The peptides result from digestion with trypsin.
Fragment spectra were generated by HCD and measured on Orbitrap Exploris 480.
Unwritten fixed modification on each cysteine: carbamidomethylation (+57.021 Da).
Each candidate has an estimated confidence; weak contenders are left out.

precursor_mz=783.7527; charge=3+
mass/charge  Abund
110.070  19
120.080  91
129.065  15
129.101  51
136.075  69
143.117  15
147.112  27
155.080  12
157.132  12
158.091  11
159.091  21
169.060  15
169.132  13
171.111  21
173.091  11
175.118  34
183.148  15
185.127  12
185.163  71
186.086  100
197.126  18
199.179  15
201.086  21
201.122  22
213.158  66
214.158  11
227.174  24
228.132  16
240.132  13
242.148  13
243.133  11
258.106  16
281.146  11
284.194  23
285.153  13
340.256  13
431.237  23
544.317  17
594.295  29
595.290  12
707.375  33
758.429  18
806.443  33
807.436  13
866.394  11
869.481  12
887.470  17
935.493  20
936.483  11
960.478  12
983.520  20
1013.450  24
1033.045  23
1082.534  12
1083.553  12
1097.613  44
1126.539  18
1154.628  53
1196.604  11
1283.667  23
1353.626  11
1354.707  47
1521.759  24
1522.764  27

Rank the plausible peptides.
ANVPPVHLPEVNFEVLYQQR [confident, 99%]

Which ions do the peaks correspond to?
175.12 (y1), 431.24 (y3), 594.30 (y4), 707.38 (y5), 806.44 (y6), 935.49 (y7), 1082.53 (y8), 1196.60 (y9), 1521.76 (y12), 1033.05 (y17(2+)), 186.09 (b2), 285.15 (b3), 169.06 (b2-NH3), 869.48 (b16-H2O(2+)), 158.09 (a2), 544.32 (int PPVHL), 110.07 (imm. H), 120.08 (imm. F), 136.08 (imm. Y), 1522.76 (y12 isotope)

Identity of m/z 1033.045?
At m/z 1033.045: y17(2+), corresponding to the last 17 residues (PPVHLPEVNFEVLYQQR), charge 2+.

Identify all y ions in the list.
y1, y3, y4, y5, y6, y7, y8, y9, y12 and y17.

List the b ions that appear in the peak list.
b2 and b3.